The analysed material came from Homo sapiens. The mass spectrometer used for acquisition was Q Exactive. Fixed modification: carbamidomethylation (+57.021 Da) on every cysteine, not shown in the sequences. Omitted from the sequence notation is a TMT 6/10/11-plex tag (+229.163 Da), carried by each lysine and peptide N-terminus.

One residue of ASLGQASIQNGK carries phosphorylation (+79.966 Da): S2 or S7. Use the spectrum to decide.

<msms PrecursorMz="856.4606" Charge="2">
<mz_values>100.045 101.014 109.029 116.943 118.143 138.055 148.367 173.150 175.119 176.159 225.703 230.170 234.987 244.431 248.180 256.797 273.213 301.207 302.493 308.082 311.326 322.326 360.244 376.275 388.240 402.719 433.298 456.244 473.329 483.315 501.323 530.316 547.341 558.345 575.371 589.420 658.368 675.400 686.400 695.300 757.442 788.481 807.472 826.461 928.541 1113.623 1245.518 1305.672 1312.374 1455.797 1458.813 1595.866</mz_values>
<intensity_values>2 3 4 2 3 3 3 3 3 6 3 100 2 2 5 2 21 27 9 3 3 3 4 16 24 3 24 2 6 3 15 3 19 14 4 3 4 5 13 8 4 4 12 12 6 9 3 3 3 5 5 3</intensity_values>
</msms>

Site assignment: S7 (ASLGQAS(+79.97)IQNGK). A modification at S7 accounts for b2 at 388.240, b3 at 501.323 and b4 at 558.345, whereas one at S2 does not.

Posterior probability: 99%
Fragment ions: whole tag at 230.170, a1 at 273.213, b1 at 301.207, a2 at 360.244, y1 at 376.275, b2 at 388.240, y2 at 433.298, a3 at 473.329, b3-H2O at 483.315, b3 at 501.323, y3-NH3 at 530.316, y3 at 547.341, b4 at 558.345, y4-NH3 at 658.368, y4 at 675.400, b5 at 686.400, b6 at 757.442, y5 at 788.481, precursor-H3PO4²⁺ at 807.472, b7-H3PO4 at 826.461, y7-H3PO4 at 928.541, y9-H3PO4 at 1113.623